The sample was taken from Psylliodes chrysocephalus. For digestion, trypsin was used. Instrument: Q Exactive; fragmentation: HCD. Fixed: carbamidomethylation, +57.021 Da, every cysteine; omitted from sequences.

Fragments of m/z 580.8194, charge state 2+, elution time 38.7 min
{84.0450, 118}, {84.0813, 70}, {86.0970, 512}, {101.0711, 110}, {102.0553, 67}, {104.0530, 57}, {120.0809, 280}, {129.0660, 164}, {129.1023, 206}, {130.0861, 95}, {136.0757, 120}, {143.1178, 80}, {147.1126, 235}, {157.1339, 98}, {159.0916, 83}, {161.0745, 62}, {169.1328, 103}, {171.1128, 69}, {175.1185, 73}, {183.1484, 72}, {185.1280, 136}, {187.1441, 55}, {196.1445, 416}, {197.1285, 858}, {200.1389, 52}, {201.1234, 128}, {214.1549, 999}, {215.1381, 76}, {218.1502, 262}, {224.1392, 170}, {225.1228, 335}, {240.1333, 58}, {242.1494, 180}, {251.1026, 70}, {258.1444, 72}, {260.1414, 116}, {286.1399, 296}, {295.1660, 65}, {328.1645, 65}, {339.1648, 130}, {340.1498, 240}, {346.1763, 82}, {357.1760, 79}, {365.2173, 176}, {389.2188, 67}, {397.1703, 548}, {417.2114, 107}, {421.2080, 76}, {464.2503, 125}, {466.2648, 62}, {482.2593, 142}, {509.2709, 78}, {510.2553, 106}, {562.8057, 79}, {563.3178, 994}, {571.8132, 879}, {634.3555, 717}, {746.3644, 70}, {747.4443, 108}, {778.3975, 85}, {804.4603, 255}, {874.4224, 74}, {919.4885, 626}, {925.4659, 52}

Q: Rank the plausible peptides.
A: QIDGLAPTFAK
Assignment confidence: confident

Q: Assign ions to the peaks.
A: imm(Q-NH3) (84.0450) | imm(K-NH3) (84.0813) | imm(L/I) (86.0970) | a1 (101.0711) | imm(F) (120.0809) | y1-H2O (129.1023) | y1-NH3 (130.0861) | int. GL-CO (143.1178) | y1 (147.1126) | int. LA-CO (157.1339) | int. GL (171.1128) | int. LA (185.1280) | y2-H2O (200.1389) | y2-NH3 (201.1234) | a2 (214.1549) | y2 (218.1502) | b2-H2O (224.1392) | b2-NH3 (225.1228) | b2 (242.1494) | int. IDG (286.1399) | int. PTF-H2O (328.1645) | b3-H2O (339.1648) | b3-NH3 (340.1498) | int. PTF (346.1763) | b3 (357.1760) | y3 (365.2173) | b4-NH3 (397.1703) | int. APTF (417.2114) | y4 (466.2648) | b5-H2O (509.2709) | b5-NH3 (510.2553) | y5 (563.3178) | precursor-H2O^2 (571.8132) | y6 (634.3555) | y7 (747.4443) | y8 (804.4603) | y9 (919.4885)

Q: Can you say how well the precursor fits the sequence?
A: With a calculated m/z of 580.8191, the error comes to +0.5 ppm.

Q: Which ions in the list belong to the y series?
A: y1, y2, y3, y4, y5, y6, y7, y8 and y9.

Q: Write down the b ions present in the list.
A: b2 and b3.

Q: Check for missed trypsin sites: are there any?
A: No.